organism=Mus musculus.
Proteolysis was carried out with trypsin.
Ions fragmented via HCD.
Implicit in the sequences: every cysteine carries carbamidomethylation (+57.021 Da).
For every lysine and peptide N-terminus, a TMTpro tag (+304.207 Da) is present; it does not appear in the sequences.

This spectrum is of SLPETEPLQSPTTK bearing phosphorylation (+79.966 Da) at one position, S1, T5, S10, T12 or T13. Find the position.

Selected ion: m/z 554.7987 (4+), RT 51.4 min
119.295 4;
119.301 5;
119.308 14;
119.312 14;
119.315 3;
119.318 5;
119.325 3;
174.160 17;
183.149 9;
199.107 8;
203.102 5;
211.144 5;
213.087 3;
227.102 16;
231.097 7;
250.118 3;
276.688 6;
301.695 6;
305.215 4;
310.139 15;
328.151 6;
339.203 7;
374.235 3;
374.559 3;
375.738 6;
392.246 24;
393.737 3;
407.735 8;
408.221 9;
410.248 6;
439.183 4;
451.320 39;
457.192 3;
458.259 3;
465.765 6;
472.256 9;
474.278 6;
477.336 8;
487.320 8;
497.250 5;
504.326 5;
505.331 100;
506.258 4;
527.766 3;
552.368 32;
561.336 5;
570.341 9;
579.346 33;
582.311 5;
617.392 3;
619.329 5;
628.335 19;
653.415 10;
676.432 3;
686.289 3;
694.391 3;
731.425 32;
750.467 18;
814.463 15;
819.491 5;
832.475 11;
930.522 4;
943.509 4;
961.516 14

The signal assigned to y4++ at 375.738, y3 at 653.415 and y4 at 750.467 is compatible with S10 and not with T12. y2 at 552.368, y3 at 653.415 and y4 at 750.467 can be explained by S10 but not by T13. Compatible with y8++ at 628.335, b5 at 832.475 and b6 at 961.516: S10. Not compatible: T5. The location is S10: SLPETEPLQS[Phospho]PTTK.

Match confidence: 0.99
Matched peaks:
int. LP-CO	183.149
int. PT	199.107
int. TT	203.102
int. LP	211.144
int. ET-H2O	213.087
int. PE	227.102
int. ET	231.097
y2++	276.688
whole tag	305.215
int. PET-H2O	310.139
int. PET	328.151
int. PLQ	339.203
y4++	375.738
b1	392.246
y5-H3PO4++	410.248
y1	451.320
int. PETE	457.192
y6-H3PO4++	474.278
a2	477.336
b2-H2O	487.320
b2	505.331
y2	552.368
y8-H3PO4++	579.346
y8-H2O++	619.329
y8++	628.335
y3	653.415
y10-H3PO4++	694.391
b4	731.425
y4	750.467
b5-H2O	814.463
y5-H3PO4	819.491
b5	832.475
b6-H2O	943.509
b6	961.516